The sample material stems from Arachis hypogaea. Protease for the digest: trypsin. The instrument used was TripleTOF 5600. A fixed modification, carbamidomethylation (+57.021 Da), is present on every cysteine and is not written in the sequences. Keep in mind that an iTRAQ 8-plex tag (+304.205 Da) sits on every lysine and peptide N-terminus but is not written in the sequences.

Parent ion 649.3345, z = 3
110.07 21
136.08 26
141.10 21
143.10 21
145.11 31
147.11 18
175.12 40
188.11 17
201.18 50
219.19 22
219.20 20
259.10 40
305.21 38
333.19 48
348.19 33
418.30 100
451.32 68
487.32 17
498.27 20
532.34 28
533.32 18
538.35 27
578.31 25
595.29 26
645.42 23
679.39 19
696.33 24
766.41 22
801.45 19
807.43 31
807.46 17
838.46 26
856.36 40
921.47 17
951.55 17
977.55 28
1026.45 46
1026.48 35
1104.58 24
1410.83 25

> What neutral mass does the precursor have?
1944.982 Da = 3 × (m/z − 1.00728).

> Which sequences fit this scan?
#1 ICTQIGLCTFDGTR (0.99)

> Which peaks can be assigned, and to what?
y1 = 175.12; y3 = 333.19; b1 = 418.30; y5 = 595.29; b3 = 679.39; y6 = 696.33; b4 = 807.43; y7 = 856.36; b6 = 977.55; y9 = 1026.48

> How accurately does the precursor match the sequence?
The m/z should be 649.3308 in theory, so the error is +5.8 ppm.

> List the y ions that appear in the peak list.
y1, y3, y5, y6, y7 and y9.

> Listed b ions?
b1, b3, b4 and b6.

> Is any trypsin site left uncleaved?
No site was missed.